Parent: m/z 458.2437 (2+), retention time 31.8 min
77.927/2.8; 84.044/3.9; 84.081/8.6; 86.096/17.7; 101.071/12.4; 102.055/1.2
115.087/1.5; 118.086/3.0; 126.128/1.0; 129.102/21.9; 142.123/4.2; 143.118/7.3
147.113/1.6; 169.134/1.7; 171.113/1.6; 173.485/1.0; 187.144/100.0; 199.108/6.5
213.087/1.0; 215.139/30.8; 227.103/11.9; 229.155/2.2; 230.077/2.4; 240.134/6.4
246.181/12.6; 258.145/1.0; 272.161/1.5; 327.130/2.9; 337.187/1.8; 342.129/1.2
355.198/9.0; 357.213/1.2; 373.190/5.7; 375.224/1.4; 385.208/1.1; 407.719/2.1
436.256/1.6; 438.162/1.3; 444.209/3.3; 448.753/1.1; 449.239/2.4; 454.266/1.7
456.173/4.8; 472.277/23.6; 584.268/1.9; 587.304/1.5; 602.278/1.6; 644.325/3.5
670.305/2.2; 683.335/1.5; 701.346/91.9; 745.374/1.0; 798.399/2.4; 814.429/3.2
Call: TLGGDPEKV
Confidence: 0.99
Next best: none
Mods: none; Calculated mass: 914.4709 Da; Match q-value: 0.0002; Protein match: Iron-responsive element-binding protein 2 (IREB2, P48200)
Labelled peaks:
a2: 187.144
y7: 701.346
b2: 215.139
y4: 472.277
immonium L/I: 86.096
y2: 246.181
int(PE): 227.103
int(PEK): 355.198
immonium K-NH3: 84.081
int(LG-CO): 143.118
int(PE-CO): 199.108
int(EK-H2O): 240.134
immonium E-H2O: 84.044
y6: 644.325
b5: 444.209
y8: 814.429
y1: 118.086
int(GGDP): 327.130
parent-H2O++: 449.239
b8: 798.399
int(GGD): 230.077
y2-NH3: 229.155
b7: 670.305
y8++: 407.719
int(PEK-H2O): 337.187
y4-H2O: 454.266
int(LG): 171.113
b3: 272.161
y7-H2O: 683.335
y5: 587.304
y3: 375.224
int(DPE): 342.129
immonium E: 102.055
y3-H2O: 357.213
int(EK): 258.145
int(DP): 213.087

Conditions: The material is from Homo sapiens. Experimental condition: run type: fraction series; strain: SK-N-MC expressing HLA-A*02:01; material: cells; health: Ewing sarcoma; treatment: interferon gamma; dose: 100 IU/mL; time: 24 h; extract: HLA class I peptides (bb7.2 immunoprecipitation); fraction: 1. Sample preparation did not include digestion with a protease. Fragmentation by HCD; spectra measured on Orbitrap Fusion.